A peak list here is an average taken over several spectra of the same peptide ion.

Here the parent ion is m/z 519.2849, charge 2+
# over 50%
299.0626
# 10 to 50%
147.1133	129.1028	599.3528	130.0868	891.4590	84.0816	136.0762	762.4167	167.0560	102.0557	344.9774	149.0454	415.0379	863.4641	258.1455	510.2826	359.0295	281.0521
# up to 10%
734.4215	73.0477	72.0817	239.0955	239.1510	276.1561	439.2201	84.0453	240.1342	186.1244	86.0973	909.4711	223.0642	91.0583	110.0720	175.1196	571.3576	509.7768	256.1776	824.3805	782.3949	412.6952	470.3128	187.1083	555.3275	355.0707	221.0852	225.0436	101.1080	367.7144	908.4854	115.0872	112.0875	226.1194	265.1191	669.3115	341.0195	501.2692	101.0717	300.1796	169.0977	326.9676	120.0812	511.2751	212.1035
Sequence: VRITEYEK
Confidence: 0.99
Other contenders: n/a
Mods: none
Chemical formula: C46H76N12O15
Calculated monoisotopic mass: 1036.5553 Da
Share of listed intensity explained: 58%
Backbone bonds with an ion: 6 of 7
Protein: DNA-directed RNA polymerase subunit beta' (rpoC, P0A8T7)
Taxon: Escherichia coli
Order taken from the database: V1-R2
Annotated peaks:
- y1, 147.1133
- y1-H2O, 129.1028
- b5, 599.3528
- y1-NH3, 130.0868
- b7, 891.4590
- immonium K-NH3, 84.0816
- immonium Y, 136.0762
- b6, 762.4167
- immonium E, 102.0557
- a7, 863.4641
- y2-H2O, 258.1455
- precursor-H2O++, 510.2826
- a6, 734.4215
- immonium V, 72.0817
- b2-NH3, 239.1510
- y2, 276.1561
- y3, 439.2201
- immonium E-H2O, 84.0453
- immonium L/I, 86.0973
- a5, 571.3576
- b2, 256.1776
- y6, 782.3949
- b4, 470.3128
- immonium K, 101.1080
- immonium R-NH3, 112.0875
- y5, 669.3115
- b5++, 300.1796

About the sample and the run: Origin (species): Escherichia coli. Acquired with HCD fragmentation.